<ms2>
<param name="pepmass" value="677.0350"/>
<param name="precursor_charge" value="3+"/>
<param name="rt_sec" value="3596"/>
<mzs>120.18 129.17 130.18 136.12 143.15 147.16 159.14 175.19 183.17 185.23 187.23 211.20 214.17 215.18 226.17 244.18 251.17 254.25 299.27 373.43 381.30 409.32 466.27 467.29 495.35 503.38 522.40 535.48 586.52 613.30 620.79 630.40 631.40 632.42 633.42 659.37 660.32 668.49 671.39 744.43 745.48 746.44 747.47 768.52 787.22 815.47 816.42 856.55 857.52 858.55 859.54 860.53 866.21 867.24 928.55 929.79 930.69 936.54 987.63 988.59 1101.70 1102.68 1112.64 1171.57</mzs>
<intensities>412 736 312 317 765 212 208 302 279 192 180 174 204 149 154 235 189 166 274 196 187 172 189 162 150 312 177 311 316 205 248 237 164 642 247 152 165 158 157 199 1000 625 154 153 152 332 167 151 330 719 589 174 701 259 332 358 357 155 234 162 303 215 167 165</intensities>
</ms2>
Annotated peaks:
m/z 175.19: y(1) +R
m/z 503.38: y(4) +SLK
m/z 632.42: y(5) +E
m/z 745.48: y(6) +L
m/z 373.43: y(6)++
m/z 858.55: y(7) +L
m/z 987.63: y(8) +E
m/z 1101.70: y(9) +N
m/z 787.22: y(13)++
m/z 866.21: y(15)++ +GT
m/z 299.27: b(2) +[Carbamidomethyl]-LK
m/z 815.47: b(7)
m/z 928.55: b(8) +L
m/z 1171.57: b(10) +NE
m/z 586.52: b(10)++
m/z 668.49: b(6)-H2O
m/z 143.15: a(1)
m/z 671.39: parent-H2O+++
m/z 633.42: y(5) isotope
m/z 746.44: y(6) isotope
m/z 816.42: b(7) isotope
m/z 988.59: y(8) isotope
m/z 1102.68: y(9) isotope
ID: [Carbamidomethyl]-LKGTNDELNELLESLKR - medium, 75%
Measured neutral mass: 2028.083 Da

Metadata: Sampled organism(s): Exaiptasia diaphana. Sample details: material: host tissue fraction (symbionts removed). The digest was prepared with trypsin. Precursors were fragmented using HCD; instrument: Orbitrap Fusion Lumos. Expect fragment mass errors of up to 0.5 m/z.